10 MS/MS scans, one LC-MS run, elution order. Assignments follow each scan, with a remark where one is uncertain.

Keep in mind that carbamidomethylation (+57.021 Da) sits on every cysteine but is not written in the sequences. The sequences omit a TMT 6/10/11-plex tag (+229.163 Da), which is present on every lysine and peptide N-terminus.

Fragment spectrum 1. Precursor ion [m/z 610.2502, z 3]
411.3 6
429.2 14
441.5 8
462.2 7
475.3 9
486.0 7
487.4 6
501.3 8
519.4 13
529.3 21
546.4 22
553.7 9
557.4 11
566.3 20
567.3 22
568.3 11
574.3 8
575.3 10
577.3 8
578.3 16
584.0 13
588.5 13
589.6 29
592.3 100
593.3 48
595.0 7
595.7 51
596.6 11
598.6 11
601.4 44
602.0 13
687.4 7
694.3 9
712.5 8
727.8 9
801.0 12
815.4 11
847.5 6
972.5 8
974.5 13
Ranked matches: {"QEEACQCQCACR": "90%"}
Precursor error: -2.0 ppm; Share of listed intensity explained: 9%; Measured neutral mass: 1827.729 Da
Ion assignments: {"566.3": "y4+", "694.3": "y5+", "487.4": "b2+", "687.4": "b4+", "847.5": "b5+", "712.5": "b9++"}

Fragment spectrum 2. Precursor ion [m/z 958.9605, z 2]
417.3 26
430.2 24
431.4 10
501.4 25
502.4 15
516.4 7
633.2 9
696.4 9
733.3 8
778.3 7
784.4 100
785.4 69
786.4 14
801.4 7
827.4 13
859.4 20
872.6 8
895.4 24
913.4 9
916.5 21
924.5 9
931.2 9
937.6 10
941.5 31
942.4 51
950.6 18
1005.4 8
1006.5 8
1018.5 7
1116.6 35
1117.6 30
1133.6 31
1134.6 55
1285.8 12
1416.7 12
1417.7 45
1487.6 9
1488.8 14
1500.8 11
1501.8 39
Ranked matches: {"AEAPADQGSEVTDNQR": "90%"}
Precursor error: -0.5 ppm; Share of listed intensity explained: 43%; Measured neutral mass: 1915.906 Da
Ion assignments: {"417.3": "y3+", "633.2": "y5+", "1005.4": "y9+", "1133.6": "y10+", "1416.7": "y13+", "1487.6": "y14+", "430.2": "b2+", "501.4": "b3+", "784.4": "b6+", "1500.8": "b13+", "1116.6": "y10-NH3+", "895.4": "b7-NH3+", "941.5": "a8+", "1117.6": "y10-NH3+ isotope"}

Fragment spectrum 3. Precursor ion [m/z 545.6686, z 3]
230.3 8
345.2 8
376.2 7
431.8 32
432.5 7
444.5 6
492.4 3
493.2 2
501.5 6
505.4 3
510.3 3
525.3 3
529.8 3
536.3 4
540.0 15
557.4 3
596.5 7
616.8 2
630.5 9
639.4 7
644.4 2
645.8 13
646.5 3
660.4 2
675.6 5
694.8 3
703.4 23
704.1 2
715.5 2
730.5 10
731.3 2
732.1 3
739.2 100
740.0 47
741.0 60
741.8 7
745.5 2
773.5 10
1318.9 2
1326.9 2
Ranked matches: {"DVLSEKEK": "99%"}
Precursor error: -1.2 ppm; Share of listed intensity explained: 21%; Measured neutral mass: 1633.984 Da
Ion assignments: {"376.2": "y1+", "505.4": "y2+", "431.8": "y3++", "596.5": "y6++", "645.8": "y7++", "345.2": "b1+", "557.4": "b3+", "644.4": "b4+", "773.5": "b5+", "630.5": "b7++"}

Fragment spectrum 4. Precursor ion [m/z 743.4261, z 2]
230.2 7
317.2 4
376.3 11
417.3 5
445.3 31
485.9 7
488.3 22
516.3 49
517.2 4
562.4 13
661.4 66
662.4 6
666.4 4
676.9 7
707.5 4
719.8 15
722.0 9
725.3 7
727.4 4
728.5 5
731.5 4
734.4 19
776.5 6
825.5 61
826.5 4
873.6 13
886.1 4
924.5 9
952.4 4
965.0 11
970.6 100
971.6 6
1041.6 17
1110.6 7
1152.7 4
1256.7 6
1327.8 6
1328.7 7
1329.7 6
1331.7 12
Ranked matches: {"SQAPPDVWK": "99%"}
Precursor error: -1.1 ppm; Share of listed intensity explained: 79%; Measured neutral mass: 1484.838 Da
Ion assignments: {"376.3": "y1+", "562.4": "y2+", "661.4": "y3+", "776.5": "y4+", "873.6": "y5+", "970.6": "y6+", "485.9": "y6++", "1041.6": "y7+", "317.2": "b1+", "445.3": "b2+", "516.3": "b3+", "825.5": "b6+", "924.5": "b7+", "1110.6": "b8+", "1152.7": "y8-NH3+", "417.3": "a2+", "488.3": "a3+", "734.4": "precursor-H2O++", "517.2": "b3+ isotope", "662.4": "y3+ isotope", "826.5": "b6+ isotope", "971.6": "y6+ isotope"}

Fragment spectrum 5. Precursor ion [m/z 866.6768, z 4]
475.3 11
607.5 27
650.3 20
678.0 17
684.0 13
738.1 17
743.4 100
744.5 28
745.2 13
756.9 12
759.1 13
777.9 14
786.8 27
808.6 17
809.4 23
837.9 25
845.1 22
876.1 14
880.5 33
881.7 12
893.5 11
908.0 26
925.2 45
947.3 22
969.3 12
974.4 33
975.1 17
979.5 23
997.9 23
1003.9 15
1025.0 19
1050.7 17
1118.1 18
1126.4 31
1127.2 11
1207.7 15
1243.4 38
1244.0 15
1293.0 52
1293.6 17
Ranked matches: {"ERPISMINEASNYNVTSDYAVHPMSPVGR": "90%"}
Precursor error: -2.4 ppm; Share of listed intensity explained: 62%; Measured neutral mass: 3462.678 Da
Ion assignments: {"743.4": "y7+", "880.5": "y8+", "979.5": "y9+", "1050.7": "y10+", "607.5": "y11++", "759.1": "y14++", "808.6": "y15++", "947.3": "y17++", "1003.9": "y18++", "650.3": "b9++", "925.2": "b14++", "974.4": "b15++", "1025.0": "b16++", "1126.4": "b18++", "1207.7": "b19++", "1243.4": "b20++", "1293.0": "b21++", "908.0": "b22+++ or y25-H2O+++", "744.5": "y7+ isotope"}

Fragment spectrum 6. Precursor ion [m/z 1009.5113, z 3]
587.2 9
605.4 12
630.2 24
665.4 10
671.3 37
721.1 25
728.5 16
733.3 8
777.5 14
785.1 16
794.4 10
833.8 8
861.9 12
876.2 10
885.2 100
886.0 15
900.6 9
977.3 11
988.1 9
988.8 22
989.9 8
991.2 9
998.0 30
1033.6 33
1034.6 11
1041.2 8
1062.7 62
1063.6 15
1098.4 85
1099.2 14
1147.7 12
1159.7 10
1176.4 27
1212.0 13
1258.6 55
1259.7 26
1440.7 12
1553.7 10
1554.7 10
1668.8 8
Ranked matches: {"EVFSSCSSEVVLNTPQPSALECK": "90%"}
Precursor error: -0.7 ppm; Share of listed intensity explained: 53%; Measured neutral mass: 3025.512 Da
Ion assignments: {"665.4": "y3+", "1033.6": "y7+", "1258.6": "y9+", "794.4": "y12++", "1212.0": "y20++", "605.4": "b3+", "671.3": "b10++", "1440.7": "b11+", "721.1": "b11++", "1553.7": "b12+", "777.5": "b12++", "885.2": "b14++", "728.5": "y11-H2O++", "785.1": "y12-H2O++", "1668.8": "y13-NH3+", "988.8": "b16-H2O++", "1034.6": "y7+ isotope", "1259.7": "y9+ isotope", "1554.7": "b12+ isotope"}

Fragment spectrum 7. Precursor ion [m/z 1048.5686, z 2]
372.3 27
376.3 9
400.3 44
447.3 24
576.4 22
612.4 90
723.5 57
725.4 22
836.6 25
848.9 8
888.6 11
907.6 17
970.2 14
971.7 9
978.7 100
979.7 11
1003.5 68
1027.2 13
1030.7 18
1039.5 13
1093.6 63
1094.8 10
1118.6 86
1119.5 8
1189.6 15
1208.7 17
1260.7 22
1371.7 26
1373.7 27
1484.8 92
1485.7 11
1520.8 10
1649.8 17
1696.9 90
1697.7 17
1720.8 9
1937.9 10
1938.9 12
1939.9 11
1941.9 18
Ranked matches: {"GIPDLYDDAAIFEAK": "99%"}
Precursor error: -0.8 ppm; Share of listed intensity explained: 91%; Measured neutral mass: 2095.123 Da
Ion assignments: {"376.3": "y1+", "447.3": "y2+", "576.4": "y3+", "723.5": "y4+", "836.6": "y5+", "907.6": "y6+", "978.7": "y7+", "1093.6": "y8+", "1208.7": "y9+", "1371.7": "y10+", "1484.8": "y11+", "1696.9": "y13+", "848.9": "y13++", "400.3": "b2+", "612.4": "b4+", "725.4": "b5+", "888.6": "b6+", "1003.5": "b7+", "1118.6": "b8+", "1189.6": "b9+", "1260.7": "b10+", "1373.7": "b11+", "1520.8": "b12+", "1649.8": "b13+", "1720.8": "b14+", "372.3": "a2+", "1039.5": "precursor-H2O++", "979.7": "y7+ isotope", "1094.8": "y8+ isotope", "1119.5": "b8+ isotope", "1485.7": "y11+ isotope", "1697.7": "y13+ isotope"}

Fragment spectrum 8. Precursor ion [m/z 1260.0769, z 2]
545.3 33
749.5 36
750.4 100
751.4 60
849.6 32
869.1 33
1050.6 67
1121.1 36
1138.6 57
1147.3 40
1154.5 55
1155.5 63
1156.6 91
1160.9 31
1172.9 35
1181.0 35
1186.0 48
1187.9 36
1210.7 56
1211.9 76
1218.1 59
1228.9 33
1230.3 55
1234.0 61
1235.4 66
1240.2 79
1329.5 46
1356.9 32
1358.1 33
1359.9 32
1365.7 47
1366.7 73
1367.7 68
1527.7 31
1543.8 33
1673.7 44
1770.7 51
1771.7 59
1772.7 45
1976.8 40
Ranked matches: {"LMAGFVECLDCEDAEEFVR": "60%"}
Measured neutral mass: 2518.139 Da
Ion assignments: {"750.4": "y6+", "1154.5": "y9+", "1770.7": "y14+", "545.3": "b3+", "749.5": "b5+", "1365.7": "b10+", "751.4": "y6+ isotope", "1771.7": "y14+ isotope"}

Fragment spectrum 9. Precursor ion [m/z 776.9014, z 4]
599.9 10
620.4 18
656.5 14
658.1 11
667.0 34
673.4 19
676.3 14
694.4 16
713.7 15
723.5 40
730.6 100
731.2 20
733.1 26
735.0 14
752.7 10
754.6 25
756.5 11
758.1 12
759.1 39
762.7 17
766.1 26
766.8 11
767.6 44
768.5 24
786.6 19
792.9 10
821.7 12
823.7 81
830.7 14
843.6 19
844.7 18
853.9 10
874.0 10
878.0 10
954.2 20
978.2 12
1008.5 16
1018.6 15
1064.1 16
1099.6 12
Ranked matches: {"VESGALGPEENFLSLDDILM[Oxidation]SHEK": "90%"}
Precursor error: -0.8 ppm; Share of listed intensity explained: 42%; Measured neutral mass: 3103.576 Da
Ion assignments: {"667.0": "y9++", "723.5": "y10++", "823.7": "y12++", "954.2": "y14++", "1018.6": "y15++", "673.4": "b5+", "786.6": "b6+", "843.6": "b7+", "730.6": "b12++", "830.7": "b14++"}

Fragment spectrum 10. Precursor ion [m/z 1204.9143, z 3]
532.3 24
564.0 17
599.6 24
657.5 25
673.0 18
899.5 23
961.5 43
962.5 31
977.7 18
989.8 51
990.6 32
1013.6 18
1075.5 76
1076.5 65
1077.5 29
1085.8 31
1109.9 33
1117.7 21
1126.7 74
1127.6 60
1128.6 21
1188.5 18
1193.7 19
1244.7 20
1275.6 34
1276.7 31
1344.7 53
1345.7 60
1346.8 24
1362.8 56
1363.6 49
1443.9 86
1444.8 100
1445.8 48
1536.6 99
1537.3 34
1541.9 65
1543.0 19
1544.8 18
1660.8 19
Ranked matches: {"QLADLENLAFVTDGNFDSASSLNSDNLDAGNR": "90%"}
Precursor error: +0.9 ppm; Share of listed intensity explained: 66%; Measured neutral mass: 3611.721 Da
Ion assignments: {"532.3": "y5+", "961.5": "y9+", "1075.5": "y10+", "1188.5": "y11+", "1275.6": "y12+", "1362.8": "y13+", "977.7": "y19++", "1085.8": "y21++", "1536.6": "y29++", "657.5": "b4+", "899.5": "b6+", "1013.6": "b7+", "1126.7": "b8+", "564.0": "b8++", "599.6": "b9++", "1344.7": "b10+", "1443.9": "b11+", "1544.8": "b12+", "989.8": "b16++", "673.0": "b10++ or y13-H2O++", "962.5": "y9+ isotope", "1076.5": "y10+ isotope", "1127.6": "b8+ isotope", "1276.7": "y12+ isotope", "1363.6": "y13+ isotope"}

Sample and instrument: The sample is from Homo sapiens. Experimental condition: fraction: 2. Proteins were digested with trypsin. The instrument in this experiment was Orbitrap Fusion Lumos; ions were fragmented by CID. Fragment masses are of low resolution, good to about 0.5 m/z.